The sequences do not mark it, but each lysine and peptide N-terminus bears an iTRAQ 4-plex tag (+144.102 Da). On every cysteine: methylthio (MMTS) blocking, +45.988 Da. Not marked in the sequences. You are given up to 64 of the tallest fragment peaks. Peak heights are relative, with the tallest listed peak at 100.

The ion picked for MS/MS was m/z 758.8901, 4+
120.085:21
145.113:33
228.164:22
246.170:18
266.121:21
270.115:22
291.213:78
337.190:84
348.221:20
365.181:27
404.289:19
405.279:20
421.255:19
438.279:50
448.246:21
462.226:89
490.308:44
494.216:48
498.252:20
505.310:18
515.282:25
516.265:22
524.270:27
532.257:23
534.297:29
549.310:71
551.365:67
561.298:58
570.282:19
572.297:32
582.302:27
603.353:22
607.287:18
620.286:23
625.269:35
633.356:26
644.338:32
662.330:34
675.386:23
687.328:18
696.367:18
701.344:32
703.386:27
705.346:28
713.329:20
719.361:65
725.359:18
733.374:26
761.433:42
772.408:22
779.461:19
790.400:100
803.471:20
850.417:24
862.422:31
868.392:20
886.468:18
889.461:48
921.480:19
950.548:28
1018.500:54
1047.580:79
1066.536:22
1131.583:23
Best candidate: YIQPGM(ox)VVGVGTGSTTNFFIEALGAAK
Est. probability: 90%
Lower-ranked matches: none found
Modifications: oxidation on M6; Calculated monoisotopic mass: 3031.5932 Da; Mass error: -20.4 ppm; Explained intensity: 15%; Organism: Acidithiobacillus ferrooxidans; Neutral mass: 3031.531 Da; Order taken from the database: Y1-I2, P4-G5, V7-G11, T12-I20, E21-L23, G24-A26
Peak labels:
ion	m/z
y1	291.21
b2	421.26
y4	490.31
b3	549.31
a5	675.39
b5	703.39
y7	803.47
b6	850.42
y16²⁺	886.47

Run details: The sample comes from Acidithiobacillus ferrooxidans ATCC 53993. Conditions of this sample: strain: ATCC 53993; material: cells; itraq mix: control (114), adapted to 100 mM CdSO4 (115), 60 min shock in 75 mM CdSO4 (116). Digested with trypsin. The data come from TripleTOF 5600.